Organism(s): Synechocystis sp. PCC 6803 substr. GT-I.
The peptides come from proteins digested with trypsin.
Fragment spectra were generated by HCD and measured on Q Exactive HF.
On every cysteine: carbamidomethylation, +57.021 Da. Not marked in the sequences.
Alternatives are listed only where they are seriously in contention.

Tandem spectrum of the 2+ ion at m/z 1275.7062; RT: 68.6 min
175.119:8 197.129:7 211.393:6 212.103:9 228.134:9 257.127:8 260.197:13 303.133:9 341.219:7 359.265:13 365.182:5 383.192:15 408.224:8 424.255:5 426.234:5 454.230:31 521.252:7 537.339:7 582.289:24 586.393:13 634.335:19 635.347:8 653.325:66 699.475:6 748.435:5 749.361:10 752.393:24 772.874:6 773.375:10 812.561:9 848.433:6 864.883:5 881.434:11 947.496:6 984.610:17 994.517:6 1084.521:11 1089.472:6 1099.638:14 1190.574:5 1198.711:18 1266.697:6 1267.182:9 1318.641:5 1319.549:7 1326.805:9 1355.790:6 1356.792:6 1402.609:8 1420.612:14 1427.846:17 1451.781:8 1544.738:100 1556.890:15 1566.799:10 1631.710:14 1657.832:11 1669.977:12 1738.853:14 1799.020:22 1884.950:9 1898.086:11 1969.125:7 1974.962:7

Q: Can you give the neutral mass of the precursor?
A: In daltons, 2549.398, from (m/z − 1.00728) × 2.

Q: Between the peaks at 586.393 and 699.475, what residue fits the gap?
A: The gap is 113.082, which matches leucine or isoleucine (L/I), residue mass 113.084.

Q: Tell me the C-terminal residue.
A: K, that is, lysine.

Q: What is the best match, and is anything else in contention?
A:
1. [Gln->pyro-Glu]-QLTGAQAVELETKVDGDILGGIVIK, 99%

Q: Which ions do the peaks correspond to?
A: a2 at 197.13 | internal-LGG at 228.13 | y2 at 260.20 | internal-ILGG at 341.22 | y3 at 359.27 | b4-H2O at 365.18 | b4 at 383.19 | a5 at 426.23 | b5 at 454.23 | b6 at 582.29 | y6 at 586.39 | b7 at 653.33 | y7 at 699.48 | b8 at 752.39 | y8 at 812.56 | b9 at 881.43 | y10 at 984.61 | b10 at 994.52 | y11 at 1099.64 | y12 at 1198.71 | parent-H2O^2+ at 1266.70 | parent-NH3^2+ at 1267.18 | y13 at 1326.81 | y14 at 1427.85 | b14 at 1451.78 | y15 at 1556.89 | b15 at 1566.80 | y16 at 1669.98 | b17 at 1738.85 | y17 at 1799.02 | y18 at 1898.09 | y19 at 1969.13

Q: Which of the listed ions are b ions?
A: b4, b5, b6, b7, b8, b9, b10, b14, b15 and b17.

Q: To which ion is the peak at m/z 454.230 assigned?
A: The identity of the m/z 454.230 peak is b5: the first 5 residues (QLTGA), charge 1+.